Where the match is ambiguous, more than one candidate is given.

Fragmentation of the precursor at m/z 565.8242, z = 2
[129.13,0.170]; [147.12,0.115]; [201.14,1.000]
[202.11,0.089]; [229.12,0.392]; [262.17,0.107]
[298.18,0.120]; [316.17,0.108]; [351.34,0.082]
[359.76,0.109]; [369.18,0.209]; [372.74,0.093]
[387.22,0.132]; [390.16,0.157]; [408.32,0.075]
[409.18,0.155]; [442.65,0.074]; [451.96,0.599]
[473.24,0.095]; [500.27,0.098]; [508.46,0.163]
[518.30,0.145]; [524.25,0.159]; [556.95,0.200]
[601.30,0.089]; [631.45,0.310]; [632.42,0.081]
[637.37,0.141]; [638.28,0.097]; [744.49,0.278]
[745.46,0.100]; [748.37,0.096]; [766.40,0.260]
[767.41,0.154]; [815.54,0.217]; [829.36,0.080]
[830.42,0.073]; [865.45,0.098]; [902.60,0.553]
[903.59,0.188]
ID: DLSAILKGGEK, secure
Chemical formula: C49H87N13O17 | Theoretical neutral mass: 1129.6343 Da | Error: -0.4 ppm | Share of listed intensity explained: 75% | Backbone bonds with an ion: 8 of 10 | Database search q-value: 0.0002 | Species: Ruminiclostridium cellulolyticum | Neutral mass: 1129.634 Da | Residues the ladder does not order: G8-E10
Ion assignments:
201.14,a2
451.96,y9^2
902.60,y9
229.12,b2
631.45,y6
744.49,y7
815.54,y8
369.18,b4-18
556.95,prec-18^2
903.59,y9 M+1
129.13,y1-18
508.46,y10^2
390.16,y4
518.30,y5
387.22,b4
298.18,b3-18
147.12,y1
316.17,b3
745.46,y7 M+1
500.27,b5
372.74,y7^2
632.42,y6 M+1
408.32,y8^2
442.65,y9-18^2

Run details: Peptides were produced with trypsin as the protease. The spectra come from LTQ Orbitrap Elite, and fragmentation was by HCD. Low-resolution MS/MS; allow 0.5 m/z on fragment masses.